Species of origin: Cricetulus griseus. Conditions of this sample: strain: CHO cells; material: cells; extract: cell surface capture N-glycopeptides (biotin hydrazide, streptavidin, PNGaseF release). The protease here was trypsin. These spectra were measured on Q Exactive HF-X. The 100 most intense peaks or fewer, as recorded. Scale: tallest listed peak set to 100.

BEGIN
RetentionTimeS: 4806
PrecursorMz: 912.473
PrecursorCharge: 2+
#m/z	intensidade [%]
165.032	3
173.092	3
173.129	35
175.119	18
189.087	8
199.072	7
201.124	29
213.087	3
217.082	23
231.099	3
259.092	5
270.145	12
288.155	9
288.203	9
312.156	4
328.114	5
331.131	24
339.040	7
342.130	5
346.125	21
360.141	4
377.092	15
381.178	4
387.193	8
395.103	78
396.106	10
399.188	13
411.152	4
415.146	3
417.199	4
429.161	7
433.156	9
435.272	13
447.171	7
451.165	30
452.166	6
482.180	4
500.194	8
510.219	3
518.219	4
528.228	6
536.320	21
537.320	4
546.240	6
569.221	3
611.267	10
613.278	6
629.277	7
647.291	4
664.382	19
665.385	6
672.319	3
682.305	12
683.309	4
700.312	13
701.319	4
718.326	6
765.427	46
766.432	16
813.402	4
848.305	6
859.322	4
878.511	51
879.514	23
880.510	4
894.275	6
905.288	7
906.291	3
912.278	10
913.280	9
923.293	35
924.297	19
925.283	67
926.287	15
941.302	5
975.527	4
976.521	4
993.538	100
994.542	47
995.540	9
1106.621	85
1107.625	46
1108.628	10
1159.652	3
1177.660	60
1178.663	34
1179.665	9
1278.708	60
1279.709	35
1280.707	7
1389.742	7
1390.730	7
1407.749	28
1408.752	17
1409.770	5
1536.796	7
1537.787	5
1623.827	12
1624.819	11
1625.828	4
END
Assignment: SLSEETALN[Deamidated]LTQTFLR
Match confidence: high
Elemental formula: C79H130N20O29 | Theoretical neutral mass: 1822.9313 Da | Observed mass: 1822.931 Da
Labelled peaks:
173.09: int. TA
173.13: a(2)+
175.12: y(1)+
189.09: int. SE-CO
199.07: int. SE-H2O
201.12: b(2)+
213.09: int. ET-H2O
217.08: int. SE
231.10: int. ET
259.09: int. EE
270.15: b(3)-H2O+
288.16: b(3)+
288.20: y(2)+
328.11: int. SEE-H2O
342.13: int. EET-H2O
346.13: int. SEE
360.14: int. EET
399.19: b(4)-H2O+
417.20: b(4)+
435.27: y(3)+
447.17: int. SEET
528.23: b(5)-H2O+
536.32: y(4)+
537.32: y(4)+ iso1
546.24: b(5)+
629.28: b(6)-H2O+
647.29: b(6)+
664.38: y(5)+
665.39: y(5)+ iso1
700.31: b(7)-H2O+
701.32: b(7)-H2O+ iso1
718.33: b(7)+
765.43: y(6)+
766.43: y(6)+ iso1
813.40: b(8)-H2O+
878.51: y(7)+
879.51: y(7)+ iso1
880.51: y(7)+ iso2
975.53: y(8)-H2O+
976.52: y(8)-NH3+
993.54: y(8)+
994.54: y(8)+ iso1
995.54: y(8)+ iso2
1106.62: y(9)+
1107.63: y(9)+ iso1
1108.63: y(9)+ iso2
1159.65: y(10)-H2O+
1177.66: y(10)+
1178.66: y(10)+ iso1
1179.67: y(10)+ iso2
1278.71: y(11)+
1279.71: y(11)+ iso1
1280.71: y(11)+ iso2
1389.74: y(12)-H2O+
1407.75: y(12)+
1408.75: y(12)+ iso1
1536.80: y(13)+
1537.79: y(13)+ iso1
1623.83: y(14)+
1624.82: y(14)+ iso1
1625.83: y(14)+ iso2